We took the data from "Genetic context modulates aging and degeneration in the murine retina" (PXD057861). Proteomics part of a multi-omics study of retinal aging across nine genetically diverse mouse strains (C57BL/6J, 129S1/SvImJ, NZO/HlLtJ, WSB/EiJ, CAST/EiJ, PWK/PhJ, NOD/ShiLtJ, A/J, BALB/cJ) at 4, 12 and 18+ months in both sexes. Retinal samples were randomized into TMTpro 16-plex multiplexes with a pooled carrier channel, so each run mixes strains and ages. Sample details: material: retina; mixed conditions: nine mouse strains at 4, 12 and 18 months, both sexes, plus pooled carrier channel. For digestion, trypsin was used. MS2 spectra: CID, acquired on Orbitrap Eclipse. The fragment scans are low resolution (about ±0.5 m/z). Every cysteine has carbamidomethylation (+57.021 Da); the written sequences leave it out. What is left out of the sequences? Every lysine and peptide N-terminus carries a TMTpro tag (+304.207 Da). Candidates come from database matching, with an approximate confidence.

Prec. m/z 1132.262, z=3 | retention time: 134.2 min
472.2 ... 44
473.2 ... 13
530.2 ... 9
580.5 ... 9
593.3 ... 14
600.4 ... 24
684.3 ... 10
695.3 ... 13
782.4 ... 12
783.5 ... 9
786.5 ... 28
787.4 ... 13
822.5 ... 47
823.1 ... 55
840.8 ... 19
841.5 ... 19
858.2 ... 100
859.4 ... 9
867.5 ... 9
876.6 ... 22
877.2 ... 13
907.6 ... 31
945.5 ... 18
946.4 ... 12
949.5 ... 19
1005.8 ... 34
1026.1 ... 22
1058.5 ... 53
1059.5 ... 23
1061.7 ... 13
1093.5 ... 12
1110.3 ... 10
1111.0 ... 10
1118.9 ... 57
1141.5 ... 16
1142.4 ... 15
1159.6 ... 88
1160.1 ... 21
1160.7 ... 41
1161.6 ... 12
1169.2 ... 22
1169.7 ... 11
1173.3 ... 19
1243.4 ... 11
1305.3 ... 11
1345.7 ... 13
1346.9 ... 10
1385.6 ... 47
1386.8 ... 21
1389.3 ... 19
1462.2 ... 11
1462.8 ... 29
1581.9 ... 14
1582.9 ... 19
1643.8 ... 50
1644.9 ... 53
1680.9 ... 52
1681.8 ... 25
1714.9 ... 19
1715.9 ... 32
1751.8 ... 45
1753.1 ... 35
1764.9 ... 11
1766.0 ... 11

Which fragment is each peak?
y4 at 472.2, y5 +Q at 600.4, y7 +SV at 786.5, y8 +Y at 949.5, y11 +PIW at 1345.7, y14 +PNS at 1643.8, y14++ at 822.5, y15 +A at 1714.9, y15++ at 858.2, y16++ +V at 907.6, y18++ +PV at 1005.8, y20++ +PE at 1118.9, y21++ +T at 1169.2, b4 at 782.4, b5 +Y at 945.5, b6 +L at 1058.5, b7 +T at 1159.6, b9 +PE at 1385.6, b11 +PV at 1581.9, b12 +V at 1680.9, b13 +A at 1751.8, b13++ at 876.6, b20++ at 1305.3, b23++ +SVQ at 1462.2, y21-H2O++ at 1160.1, b7-H2O at 1141.5, b13-H2O++ at 867.5, b22-H2O++ at 1389.3, y4 iso1 at 473.2, y7 iso1 at 787.4, b5 iso1 at 946.4, b6 iso1 at 1059.5, y11 iso1 at 1346.9, b9 iso1 at 1386.8, y14 iso1 at 1644.9, b12 iso1 at 1681.8

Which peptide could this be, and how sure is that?
NDTFYLTPEPVVAPNSPIWYSVQPISR
Certainty: confident, 99%

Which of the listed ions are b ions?
b4, b5, b6, b7, b9, b11, b12, b13, b20 and b23.